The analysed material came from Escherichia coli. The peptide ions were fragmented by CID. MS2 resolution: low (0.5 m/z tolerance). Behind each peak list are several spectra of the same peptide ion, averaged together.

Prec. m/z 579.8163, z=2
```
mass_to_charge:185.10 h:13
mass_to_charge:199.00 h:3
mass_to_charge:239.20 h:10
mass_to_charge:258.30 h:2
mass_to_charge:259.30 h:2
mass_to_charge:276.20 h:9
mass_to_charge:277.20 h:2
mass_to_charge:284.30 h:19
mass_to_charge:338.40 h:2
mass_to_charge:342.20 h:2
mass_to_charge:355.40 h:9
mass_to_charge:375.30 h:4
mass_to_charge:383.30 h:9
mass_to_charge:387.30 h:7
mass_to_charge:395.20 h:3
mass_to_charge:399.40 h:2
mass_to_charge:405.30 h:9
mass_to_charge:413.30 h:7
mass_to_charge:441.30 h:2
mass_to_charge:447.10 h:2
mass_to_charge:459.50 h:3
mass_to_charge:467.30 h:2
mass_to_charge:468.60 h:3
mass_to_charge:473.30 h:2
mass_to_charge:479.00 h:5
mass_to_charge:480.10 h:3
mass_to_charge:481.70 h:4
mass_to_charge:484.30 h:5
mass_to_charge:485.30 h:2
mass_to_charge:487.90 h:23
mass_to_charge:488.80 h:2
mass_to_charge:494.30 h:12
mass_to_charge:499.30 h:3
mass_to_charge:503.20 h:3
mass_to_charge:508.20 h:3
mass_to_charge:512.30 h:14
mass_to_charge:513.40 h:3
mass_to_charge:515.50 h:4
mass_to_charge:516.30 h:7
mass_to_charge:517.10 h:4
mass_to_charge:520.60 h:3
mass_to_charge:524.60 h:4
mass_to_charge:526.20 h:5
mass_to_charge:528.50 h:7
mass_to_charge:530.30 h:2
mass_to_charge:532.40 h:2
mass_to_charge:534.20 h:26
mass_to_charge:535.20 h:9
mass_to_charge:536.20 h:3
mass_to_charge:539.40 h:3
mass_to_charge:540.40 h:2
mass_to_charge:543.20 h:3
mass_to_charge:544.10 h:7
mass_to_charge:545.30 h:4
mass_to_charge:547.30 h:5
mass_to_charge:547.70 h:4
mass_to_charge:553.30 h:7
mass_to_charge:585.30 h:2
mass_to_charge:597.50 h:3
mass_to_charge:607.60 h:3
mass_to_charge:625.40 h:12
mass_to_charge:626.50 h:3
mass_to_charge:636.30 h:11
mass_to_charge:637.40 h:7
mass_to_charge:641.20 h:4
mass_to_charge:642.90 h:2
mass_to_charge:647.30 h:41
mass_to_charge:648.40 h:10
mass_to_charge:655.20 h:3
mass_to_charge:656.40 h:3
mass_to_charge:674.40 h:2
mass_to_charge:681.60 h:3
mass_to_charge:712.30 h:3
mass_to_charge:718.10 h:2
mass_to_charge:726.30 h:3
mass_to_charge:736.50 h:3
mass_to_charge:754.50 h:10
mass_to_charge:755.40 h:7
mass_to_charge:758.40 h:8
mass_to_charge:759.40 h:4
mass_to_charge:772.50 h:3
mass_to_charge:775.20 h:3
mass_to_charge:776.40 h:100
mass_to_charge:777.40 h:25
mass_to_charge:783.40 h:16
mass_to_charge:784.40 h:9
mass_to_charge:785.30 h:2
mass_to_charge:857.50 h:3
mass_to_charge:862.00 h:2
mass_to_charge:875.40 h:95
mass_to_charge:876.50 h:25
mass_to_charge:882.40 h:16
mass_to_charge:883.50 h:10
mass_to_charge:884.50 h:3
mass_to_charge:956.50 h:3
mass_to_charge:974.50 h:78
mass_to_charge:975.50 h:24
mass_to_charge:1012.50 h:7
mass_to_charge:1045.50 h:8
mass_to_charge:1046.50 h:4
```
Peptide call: LAVVELEEEK (almost certain, 99%)
Modified residues: none | Intensity explained: 68% | Backbone bonds with an ion: 9 of 9 | Species: Escherichia coli
Fragment ions:
776.40 y6
875.40 y7
974.50 y8
647.30 y5
534.20 y4
777.40 y6 13C
876.50 y7 13C
975.50 y8 13C
487.90 y8^2+
284.30 b3
512.30 b5
185.10 b2
625.40 b6
494.30 b5-H2O
754.50 b7
648.40 y5 13C
883.50 b8
383.30 b4
276.20 y2
405.30 y3
535.20 y4 13C
758.40 y6-H2O
1045.50 y9
1012.50 b9
1046.50 y9 13C
884.50 b8 13C
857.50 y7-H2O
513.40 b5 13C
736.50 b7-H2O
956.50 y8-H2O
626.50 b6 13C